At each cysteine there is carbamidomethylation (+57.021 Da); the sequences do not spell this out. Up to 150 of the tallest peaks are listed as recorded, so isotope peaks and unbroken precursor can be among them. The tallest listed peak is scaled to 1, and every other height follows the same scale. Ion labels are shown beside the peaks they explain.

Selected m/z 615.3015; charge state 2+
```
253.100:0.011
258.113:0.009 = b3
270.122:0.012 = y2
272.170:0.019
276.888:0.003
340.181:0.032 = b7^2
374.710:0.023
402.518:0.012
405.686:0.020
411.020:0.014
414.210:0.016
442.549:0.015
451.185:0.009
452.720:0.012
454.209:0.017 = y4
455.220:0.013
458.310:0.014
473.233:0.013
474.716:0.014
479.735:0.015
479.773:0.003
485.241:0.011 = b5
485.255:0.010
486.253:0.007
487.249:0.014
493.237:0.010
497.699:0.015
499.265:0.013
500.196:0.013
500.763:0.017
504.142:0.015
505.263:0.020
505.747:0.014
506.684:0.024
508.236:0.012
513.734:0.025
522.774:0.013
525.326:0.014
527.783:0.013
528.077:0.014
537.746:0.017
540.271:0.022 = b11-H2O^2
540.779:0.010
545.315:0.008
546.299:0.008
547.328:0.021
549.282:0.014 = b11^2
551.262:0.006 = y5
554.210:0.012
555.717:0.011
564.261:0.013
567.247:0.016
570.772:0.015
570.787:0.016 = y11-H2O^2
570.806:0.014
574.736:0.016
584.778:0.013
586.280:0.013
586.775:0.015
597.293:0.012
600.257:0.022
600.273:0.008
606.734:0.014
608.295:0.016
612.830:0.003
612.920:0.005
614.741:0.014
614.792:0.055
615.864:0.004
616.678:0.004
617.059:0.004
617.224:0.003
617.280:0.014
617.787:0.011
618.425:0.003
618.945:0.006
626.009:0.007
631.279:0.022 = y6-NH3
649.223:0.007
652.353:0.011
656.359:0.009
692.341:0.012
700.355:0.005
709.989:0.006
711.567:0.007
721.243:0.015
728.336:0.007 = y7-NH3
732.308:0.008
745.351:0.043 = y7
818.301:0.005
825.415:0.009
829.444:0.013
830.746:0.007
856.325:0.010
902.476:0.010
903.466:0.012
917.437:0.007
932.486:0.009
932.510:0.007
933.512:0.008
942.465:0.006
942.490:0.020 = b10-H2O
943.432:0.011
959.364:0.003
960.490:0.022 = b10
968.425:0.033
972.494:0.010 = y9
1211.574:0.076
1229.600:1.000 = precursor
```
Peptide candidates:
1. ADAARPPPPSHN (uncertain)

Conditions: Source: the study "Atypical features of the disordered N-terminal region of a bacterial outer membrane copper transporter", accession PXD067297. Sample source (organism): Caulobacter vibrioides NA1000. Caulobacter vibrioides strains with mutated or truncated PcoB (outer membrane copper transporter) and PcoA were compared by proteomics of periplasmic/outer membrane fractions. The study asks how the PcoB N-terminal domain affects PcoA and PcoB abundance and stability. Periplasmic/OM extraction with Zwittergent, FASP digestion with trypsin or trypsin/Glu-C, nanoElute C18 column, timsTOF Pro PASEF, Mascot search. Conditions of this sample: strain: NA1000; medium: PYE. Peptides were produced with trypsin as the protease. Acquired on timsTOF Pro.